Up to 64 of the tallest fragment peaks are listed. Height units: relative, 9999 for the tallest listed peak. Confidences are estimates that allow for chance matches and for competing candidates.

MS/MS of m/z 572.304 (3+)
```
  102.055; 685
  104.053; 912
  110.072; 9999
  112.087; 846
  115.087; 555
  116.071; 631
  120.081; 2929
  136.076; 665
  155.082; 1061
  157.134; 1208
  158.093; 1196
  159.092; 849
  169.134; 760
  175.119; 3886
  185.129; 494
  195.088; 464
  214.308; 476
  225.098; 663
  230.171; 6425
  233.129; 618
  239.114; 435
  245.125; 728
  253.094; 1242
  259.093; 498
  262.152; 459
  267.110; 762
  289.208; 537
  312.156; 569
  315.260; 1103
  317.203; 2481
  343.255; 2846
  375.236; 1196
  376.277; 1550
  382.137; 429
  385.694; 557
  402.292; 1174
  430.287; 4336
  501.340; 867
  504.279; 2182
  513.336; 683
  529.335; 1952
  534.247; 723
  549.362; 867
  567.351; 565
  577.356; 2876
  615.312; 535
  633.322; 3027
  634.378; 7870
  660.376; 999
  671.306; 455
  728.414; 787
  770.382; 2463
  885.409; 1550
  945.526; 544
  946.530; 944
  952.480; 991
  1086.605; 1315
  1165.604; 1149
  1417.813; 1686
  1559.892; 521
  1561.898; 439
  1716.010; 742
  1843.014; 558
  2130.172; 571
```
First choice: [+229.1629]-SLFGPVDHEELSR - 99%
Modifications: a TMT 6/10/11-plex tag on the N-terminus
Share of listed intensity explained: 69%
Cleavages seen: 11 of 12
From protein: Cyclin-dependent kinase inhibitor 1C (CDKN1C, P49918)
Species: Homo sapiens
Neutral mass: 1713.890 Da
Assigned peaks: imm E = 102.055; imm H = 110.072; imm R-NH3 = 112.087; imm F = 120.081; internal GP = 155.082; y1-NH3 = 158.093; y1 = 175.119; internal DH-CO = 225.098; whole tag = 230.171; internal HE-CO = 239.114; y2-NH3 = 245.125; internal DH = 253.094; internal EE = 259.093; y2 = 262.152; internal HE = 267.110; a1 = 289.208; internal PVD = 312.156; b1 = 317.203; y3 = 375.236; internal DHE = 382.137; y6^2 = 385.694; a2 = 402.292; b2 = 430.287; y4 = 504.279; a3 = 549.362; b3 = 577.356; y5-H2O = 615.312; y5 = 633.322; b4 = 634.378; y6 = 770.382; y7 = 885.409; b7 = 945.526

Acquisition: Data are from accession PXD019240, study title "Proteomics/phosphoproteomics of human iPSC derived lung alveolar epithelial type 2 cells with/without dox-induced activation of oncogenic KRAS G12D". The origin of the sample is Homo sapiens. Recorded for this sample: strain: iPSC line with NKX2-1 GFP and SFTPC tdTomato reporters; material: iPSC-derived alveolar epithelial type 2 cells; genotype: doxycycline-inducible KRAS G12D in AAVS1; extract: whole proteome; tmt mix: doxycycline vs vehicle. Peptides were produced with trypsin as the protease. Mass spectrometer used: Q Exactive HF-X. Multiply charged fragments may be listed at their singly charged m/z, since the data were charge-deconvoluted.